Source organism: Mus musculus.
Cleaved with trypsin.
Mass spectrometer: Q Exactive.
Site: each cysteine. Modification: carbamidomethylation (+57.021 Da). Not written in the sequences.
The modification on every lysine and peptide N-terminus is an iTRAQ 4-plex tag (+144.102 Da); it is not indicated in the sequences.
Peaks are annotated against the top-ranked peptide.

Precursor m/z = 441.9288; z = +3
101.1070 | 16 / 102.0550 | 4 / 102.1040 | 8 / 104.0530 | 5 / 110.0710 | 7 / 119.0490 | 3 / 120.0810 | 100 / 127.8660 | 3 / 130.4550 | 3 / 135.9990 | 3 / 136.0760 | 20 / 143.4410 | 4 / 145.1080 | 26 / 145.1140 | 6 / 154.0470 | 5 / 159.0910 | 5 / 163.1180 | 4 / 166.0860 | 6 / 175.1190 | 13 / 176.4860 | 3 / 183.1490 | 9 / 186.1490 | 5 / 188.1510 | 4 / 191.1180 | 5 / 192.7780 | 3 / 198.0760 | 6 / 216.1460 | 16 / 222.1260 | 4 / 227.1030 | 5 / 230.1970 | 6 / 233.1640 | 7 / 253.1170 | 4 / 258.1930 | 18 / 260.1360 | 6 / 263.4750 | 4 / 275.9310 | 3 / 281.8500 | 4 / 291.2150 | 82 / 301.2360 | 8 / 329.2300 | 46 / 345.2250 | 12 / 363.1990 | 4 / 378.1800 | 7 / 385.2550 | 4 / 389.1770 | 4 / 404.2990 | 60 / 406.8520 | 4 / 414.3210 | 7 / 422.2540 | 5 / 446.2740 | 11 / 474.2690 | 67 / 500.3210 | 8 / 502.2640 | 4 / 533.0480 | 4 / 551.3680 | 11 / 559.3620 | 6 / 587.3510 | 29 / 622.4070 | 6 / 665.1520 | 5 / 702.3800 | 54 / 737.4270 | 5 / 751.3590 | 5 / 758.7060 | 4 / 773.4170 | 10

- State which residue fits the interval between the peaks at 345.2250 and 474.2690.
  Gap of 129.0440 observed, consistent with residue mass 129.0426 for glutamate (E).

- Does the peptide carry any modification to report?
  No reportable modification.

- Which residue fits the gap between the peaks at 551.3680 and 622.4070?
  The distance between the peaks is 71.0390, which fits the residue mass of alanine (A), 71.0371.

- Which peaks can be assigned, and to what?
  291.2150: y1, 404.2990: y2, 551.3680: y3, 622.4070: y4, 737.4270: y5, 258.1930: b1, 345.2250: b2, 474.2690: b3, 587.3510: b4, 702.3800: b5, 773.4170: b6, 230.1970: a1, 446.2740: a3, 102.0550: imm E, 120.0810: imm F, 145.1080: cleaved tag

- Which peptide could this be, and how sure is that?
  ISELDAFLK
How sure: 0.99

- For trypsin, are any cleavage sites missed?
  No, none.